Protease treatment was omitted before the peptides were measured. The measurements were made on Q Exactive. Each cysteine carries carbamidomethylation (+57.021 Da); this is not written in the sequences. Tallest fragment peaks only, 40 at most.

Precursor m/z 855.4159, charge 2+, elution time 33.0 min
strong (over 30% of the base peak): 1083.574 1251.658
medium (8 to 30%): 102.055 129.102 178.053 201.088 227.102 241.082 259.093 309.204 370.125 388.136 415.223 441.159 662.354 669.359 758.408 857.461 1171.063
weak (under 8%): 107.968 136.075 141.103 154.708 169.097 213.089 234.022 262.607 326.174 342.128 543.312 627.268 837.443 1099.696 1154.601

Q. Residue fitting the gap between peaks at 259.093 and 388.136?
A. Taking the difference yields 129.043, in agreement with glutamate (E), residue mass 129.043.

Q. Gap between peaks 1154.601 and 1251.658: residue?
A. gap=97.057; residue=proline (P); residue mass=97.053

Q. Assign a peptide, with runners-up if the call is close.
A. EEEAPAPEVGASKPEGI
Match probability: 99%

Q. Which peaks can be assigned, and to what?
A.
1083.57  y11
1251.66  y13
241.08  b2-H2O
370.13  b3-H2O
415.22  y4
388.14  b3
227.10  int PE
758.41  y8
441.16  b4-H2O
102.06  a1
201.09  int EA
259.09  b2
857.46  y9
1154.60  y12
141.10  int AP-CO
543.31  y5
627.27  b6
326.17  int PEV
169.10  int AP

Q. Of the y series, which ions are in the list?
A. y4, y5, y8, y9, y11, y12 and y13.